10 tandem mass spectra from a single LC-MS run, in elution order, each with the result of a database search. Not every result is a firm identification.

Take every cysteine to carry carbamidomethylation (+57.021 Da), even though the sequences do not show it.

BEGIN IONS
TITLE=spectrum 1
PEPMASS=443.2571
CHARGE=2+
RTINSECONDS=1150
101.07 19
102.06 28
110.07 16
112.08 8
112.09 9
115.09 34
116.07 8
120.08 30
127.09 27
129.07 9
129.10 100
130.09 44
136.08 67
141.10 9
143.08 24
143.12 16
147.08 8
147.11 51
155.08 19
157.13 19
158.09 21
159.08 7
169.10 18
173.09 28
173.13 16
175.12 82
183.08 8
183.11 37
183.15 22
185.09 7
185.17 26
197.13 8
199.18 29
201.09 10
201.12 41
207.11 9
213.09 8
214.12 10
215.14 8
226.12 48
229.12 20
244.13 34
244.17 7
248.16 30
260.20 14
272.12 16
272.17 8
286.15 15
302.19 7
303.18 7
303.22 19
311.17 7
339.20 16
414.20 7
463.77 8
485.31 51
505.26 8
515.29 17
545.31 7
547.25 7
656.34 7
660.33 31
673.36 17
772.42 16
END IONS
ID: IDTAPQLK
Estimated confidence: strong
Calculated mass: 884.4967 Da
Source protein: SPRY domain-containing protein (PTTT1_LOCUS10015, A0A8J9SGV7)
Species: Phaeodactylum tricornutum
Precursor neutral mass: 884.500 Da
Order taken from the database: T3-A4, P5-Q6
Fragment matches: 101.07: immonium Q, 129.10: y1-H2O, 130.09: y1-NH3, 147.11: y1, 201.12: a2, 229.12: b2, 260.20: y2, 485.31: y4, 772.42: y7

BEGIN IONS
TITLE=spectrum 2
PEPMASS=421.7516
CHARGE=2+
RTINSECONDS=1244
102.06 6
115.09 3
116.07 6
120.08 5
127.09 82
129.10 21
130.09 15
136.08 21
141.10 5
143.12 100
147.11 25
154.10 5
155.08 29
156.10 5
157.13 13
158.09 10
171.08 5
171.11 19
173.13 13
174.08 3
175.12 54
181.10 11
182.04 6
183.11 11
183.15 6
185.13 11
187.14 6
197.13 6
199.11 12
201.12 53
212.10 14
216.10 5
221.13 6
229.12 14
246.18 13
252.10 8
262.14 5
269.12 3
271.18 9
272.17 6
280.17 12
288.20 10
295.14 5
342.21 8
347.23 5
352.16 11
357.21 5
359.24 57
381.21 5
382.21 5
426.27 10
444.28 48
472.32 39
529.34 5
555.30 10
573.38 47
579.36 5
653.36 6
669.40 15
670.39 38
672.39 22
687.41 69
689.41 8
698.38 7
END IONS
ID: GPNTIAIR isolated at M+1
Estimated confidence: strong
Calculated mass: 840.4818 Da
Precursor neutral mass: 841.489 Da (M+1 peak)
Order taken from the database: G1-P2
Fragment matches: 127.09: a2, 155.08: b2, 157.13: int IA-CO, 158.09: y1-NH3, 175.12: y1, 185.13: int IA, 212.10: int PN, 216.10: int NT, 252.10: b3-NH3, 269.12: b3, 271.18: y2-NH3, 288.20: y2, 342.21: y3-NH3, 352.16: b4-H2O, 359.24: y3, 472.32: y4, 573.38: y5, 669.40: y6-H2O, 670.39: y6-NH3, 687.41: y6

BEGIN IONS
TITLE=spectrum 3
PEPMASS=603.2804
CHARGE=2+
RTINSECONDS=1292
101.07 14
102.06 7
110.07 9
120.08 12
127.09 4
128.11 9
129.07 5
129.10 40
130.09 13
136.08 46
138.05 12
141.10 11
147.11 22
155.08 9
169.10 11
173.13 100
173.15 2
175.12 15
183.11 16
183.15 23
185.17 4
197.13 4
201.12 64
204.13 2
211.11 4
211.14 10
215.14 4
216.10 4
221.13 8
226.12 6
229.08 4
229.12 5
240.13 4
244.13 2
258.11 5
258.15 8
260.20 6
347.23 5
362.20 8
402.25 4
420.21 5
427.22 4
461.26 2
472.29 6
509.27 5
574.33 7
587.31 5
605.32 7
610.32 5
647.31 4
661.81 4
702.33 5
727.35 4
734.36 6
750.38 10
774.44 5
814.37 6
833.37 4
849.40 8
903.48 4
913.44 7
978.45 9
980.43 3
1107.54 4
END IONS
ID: EVYGM[+15.9949]TFSQK
Estimated confidence: strong
Calculated mass: 1204.5434 Da
Source protein: MGS-like domain-containing protein (PHATRDRAFT_23429, B7GBN9)
Species: Phaeodactylum tricornutum
Precursor neutral mass: 1204.546 Da
Order taken from the database: E1-V2, G4-M5, S8-Q9
Fragment matches: 101.07: immonium Q, 102.06: a1, 120.08: immonium F, 129.10: y1-H2O, 130.09: y1-NH3, 136.08: immonium Y, 147.11: y1, 201.12: a2, 211.11: b2-H2O, 229.12: b2, 258.15: y2-NH3, 362.20: y3, 509.27: y4, 610.32: y5, 750.38: y7-CH4SO, 814.37: y7, 913.44: y8-CH4SO

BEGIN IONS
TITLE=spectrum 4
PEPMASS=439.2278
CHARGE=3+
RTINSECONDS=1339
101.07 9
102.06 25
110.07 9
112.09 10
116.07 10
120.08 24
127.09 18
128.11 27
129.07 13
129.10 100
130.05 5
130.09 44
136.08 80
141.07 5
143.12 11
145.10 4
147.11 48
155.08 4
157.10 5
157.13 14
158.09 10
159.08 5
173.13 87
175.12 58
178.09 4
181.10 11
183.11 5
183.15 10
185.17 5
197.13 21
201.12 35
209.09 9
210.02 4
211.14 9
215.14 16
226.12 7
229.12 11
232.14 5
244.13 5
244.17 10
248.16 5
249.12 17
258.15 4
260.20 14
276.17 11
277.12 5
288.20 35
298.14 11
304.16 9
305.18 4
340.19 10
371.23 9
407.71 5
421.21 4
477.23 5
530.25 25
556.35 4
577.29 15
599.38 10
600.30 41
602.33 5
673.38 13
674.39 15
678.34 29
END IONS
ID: DKDTQEPIELK
Estimated confidence: moderate
Precursor neutral mass: 1314.662 Da
Fragment matches: 101.07: immonium Q, 102.06: immonium E, 129.10: y1-H2O, 130.09: y1-NH3, 147.11: y1, 226.12: b2-H2O, 244.13: b2, 260.20: y2, 371.23: y3-H2O, 599.38: y5

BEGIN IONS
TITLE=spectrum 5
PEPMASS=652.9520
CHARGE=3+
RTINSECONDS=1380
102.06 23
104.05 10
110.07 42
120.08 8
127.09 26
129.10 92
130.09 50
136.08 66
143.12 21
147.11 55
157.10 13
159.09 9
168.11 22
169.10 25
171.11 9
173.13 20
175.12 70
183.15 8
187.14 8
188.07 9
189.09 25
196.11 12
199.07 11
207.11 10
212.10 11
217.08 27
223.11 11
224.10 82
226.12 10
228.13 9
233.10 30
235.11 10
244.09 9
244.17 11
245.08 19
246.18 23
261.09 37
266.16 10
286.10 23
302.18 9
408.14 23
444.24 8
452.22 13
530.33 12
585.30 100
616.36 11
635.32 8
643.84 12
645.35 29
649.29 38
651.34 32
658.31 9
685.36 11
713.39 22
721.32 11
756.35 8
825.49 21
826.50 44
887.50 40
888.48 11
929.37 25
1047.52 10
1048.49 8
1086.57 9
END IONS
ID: no peptide assigned
Precursor neutral mass: 1955.834 Da

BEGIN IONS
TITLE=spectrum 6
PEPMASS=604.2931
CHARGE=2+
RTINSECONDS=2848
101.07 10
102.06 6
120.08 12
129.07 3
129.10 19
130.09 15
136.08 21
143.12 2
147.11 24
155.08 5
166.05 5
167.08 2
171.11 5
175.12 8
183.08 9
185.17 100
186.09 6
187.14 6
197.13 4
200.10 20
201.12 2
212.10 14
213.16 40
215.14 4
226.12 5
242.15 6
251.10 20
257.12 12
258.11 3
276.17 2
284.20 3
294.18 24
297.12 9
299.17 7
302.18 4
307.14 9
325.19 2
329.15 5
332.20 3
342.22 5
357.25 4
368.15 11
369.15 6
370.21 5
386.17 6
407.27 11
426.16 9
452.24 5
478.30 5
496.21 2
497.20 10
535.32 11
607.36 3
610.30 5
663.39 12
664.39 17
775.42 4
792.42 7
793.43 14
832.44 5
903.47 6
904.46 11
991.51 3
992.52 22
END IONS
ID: DYPNINALCK
Estimated confidence: weak
Precursor neutral mass: 1206.572 Da
Fragment matches: 129.10: y1-H2O, 130.09: y1-NH3, 136.08: immonium Y, 147.11: y1, 251.10: a2, 307.14: y2, 832.44: y7

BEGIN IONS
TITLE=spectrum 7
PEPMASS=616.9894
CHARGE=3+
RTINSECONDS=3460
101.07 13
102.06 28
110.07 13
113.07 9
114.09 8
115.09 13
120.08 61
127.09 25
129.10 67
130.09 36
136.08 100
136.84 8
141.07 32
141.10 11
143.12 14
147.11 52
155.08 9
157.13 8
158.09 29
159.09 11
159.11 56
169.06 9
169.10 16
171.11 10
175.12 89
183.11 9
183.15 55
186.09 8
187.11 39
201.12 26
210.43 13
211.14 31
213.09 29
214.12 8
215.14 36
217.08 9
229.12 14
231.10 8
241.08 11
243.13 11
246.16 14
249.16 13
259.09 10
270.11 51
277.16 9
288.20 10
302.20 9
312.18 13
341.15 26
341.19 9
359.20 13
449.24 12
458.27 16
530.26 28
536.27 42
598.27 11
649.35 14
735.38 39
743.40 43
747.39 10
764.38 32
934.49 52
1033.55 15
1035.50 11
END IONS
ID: unknown
Precursor neutral mass: 1847.946 Da
Some peaks fit a peptide that may have been co-isolated: VDPLEEEVGLDISHHR [z=3] - 175.12: y1, 312.18: y2, 449.24: y3, 536.27: y4, 649.35: y5, 764.38: y6, 934.49: y8, 1033.55: y9

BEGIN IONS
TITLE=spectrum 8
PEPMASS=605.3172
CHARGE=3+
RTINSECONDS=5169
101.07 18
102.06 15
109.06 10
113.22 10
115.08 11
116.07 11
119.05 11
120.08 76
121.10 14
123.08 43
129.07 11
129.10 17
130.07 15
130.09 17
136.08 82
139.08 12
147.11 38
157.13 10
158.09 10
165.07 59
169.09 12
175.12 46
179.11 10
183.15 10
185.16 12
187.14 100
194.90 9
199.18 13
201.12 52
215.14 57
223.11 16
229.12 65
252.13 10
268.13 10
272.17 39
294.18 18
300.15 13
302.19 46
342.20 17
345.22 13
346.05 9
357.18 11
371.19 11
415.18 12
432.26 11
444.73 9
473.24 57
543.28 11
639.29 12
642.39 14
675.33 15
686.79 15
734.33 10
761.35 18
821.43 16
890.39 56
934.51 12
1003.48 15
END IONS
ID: VELVEQLIESSNPSNR
Estimated confidence: strong
Calculated mass: 1812.9218 Da
Source protein: Uncharacterized protein (PTTT1_LOCUS46555, A0A8J9T541)
Species: Phaeodactylum tricornutum
Precursor neutral mass: 1812.930 Da
Order taken from the database: V1-E2, V4-L7, S10-N12, P13-N15
Fragment matches: 101.07: immonium Q, 102.06: immonium E, 158.09: y1-NH3, 175.12: y1, 201.12: a2, 229.12: b2, 342.20: b3, 371.19: int EQL, 473.24: y4, 761.35: y7, 890.39: y8, 1003.48: y9

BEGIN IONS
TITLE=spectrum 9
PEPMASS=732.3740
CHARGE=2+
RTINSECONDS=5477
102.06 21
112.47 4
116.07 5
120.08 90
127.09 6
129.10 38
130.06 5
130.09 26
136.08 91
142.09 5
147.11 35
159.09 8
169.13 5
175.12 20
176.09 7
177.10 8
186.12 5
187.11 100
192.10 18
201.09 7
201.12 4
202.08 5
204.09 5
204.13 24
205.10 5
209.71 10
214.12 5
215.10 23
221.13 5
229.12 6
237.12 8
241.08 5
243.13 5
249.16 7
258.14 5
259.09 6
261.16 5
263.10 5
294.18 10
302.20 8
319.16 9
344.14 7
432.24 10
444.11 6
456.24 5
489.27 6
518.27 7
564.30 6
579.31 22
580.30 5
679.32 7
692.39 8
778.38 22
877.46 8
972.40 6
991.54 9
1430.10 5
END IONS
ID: DVEEADLLFLDGK
Estimated confidence: strong
Calculated mass: 1462.7191 Da
Source protein: RuvB-like helicase (PHATRDRAFT_19568, B7FWC9)
Species: Phaeodactylum tricornutum
Precursor neutral mass: 1462.733 Da
Order taken from the database: D1-V2, A5-L7
Fragment matches: 102.06: immonium E, 120.08: immonium F, 129.10: y1-H2O, 130.09: y1-NH3, 147.11: y1, 186.12: y2-H2O, 187.11: a2, 201.09: int EA, 201.12: int VE-CO, 204.13: y2, 215.10: b2, 229.12: int VE, 241.08: int EE-H2O, 259.09: int EE, 261.16: int LF, 319.16: y3, 344.14: b3, 432.24: y4, 579.31: y5, 692.39: y6, 991.54: y9

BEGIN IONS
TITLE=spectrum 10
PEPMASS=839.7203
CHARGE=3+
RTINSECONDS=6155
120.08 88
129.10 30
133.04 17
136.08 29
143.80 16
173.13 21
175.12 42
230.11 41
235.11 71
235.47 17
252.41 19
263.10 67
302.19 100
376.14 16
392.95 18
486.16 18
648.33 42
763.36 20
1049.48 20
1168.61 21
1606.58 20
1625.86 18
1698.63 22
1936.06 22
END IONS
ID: unknown
Precursor neutral mass: 2516.139 Da

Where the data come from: Species of origin: Phaeodactylum tricornutum. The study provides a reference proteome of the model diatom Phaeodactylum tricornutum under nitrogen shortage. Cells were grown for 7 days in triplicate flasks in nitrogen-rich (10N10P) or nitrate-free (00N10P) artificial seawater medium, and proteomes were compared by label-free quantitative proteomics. Sample conditions: strain: Pt1 CCMP2561; material: cells; time: 7 days. enzyme=trypsin. Fragment spectra were generated by HCD and measured on Q Exactive HF.